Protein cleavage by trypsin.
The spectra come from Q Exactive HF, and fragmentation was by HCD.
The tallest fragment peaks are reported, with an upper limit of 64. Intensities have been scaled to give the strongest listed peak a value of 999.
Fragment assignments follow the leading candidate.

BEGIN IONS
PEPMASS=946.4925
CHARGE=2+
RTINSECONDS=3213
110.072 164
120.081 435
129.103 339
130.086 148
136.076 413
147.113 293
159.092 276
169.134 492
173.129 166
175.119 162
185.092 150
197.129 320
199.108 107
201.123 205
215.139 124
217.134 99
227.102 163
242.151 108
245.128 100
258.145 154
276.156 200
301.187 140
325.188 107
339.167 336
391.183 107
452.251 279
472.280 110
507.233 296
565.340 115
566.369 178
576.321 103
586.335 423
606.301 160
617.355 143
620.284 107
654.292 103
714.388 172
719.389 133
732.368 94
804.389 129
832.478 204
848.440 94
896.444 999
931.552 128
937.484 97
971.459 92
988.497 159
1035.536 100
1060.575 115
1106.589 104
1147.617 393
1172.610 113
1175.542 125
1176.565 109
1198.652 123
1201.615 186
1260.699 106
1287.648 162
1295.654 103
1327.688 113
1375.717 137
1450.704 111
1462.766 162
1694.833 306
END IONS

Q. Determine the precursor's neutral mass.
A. Mass (neutral) 1890.970 Da, computed as (m/z − 1.00728) × 2.

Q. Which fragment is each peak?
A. y1 +R 175.119, y5 507.233, y6 +V 606.301, y7 +L 719.389, y8 +L 832.478, y9 +V 931.552, y10 +E 1060.575, y11 +S 1147.617, y12 +I 1260.699, y13 +D 1375.717, y14 +S 1462.766, b3 +AGL 242.151, y2-NH3 245.128, parent-H2O 2+ 937.484

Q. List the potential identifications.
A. AGLSTSDISEVLLVGGMSR
ID confidence: 99%
Lower-ranked matches: none

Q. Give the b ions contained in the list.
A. b3.

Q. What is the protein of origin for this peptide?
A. Import motor subunit, mitochondrial (SSC1, P0CS90), residues 350 to 368.

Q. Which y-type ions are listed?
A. y1, y5, y6, y7, y8, y9, y10, y11, y12, y13 and y14.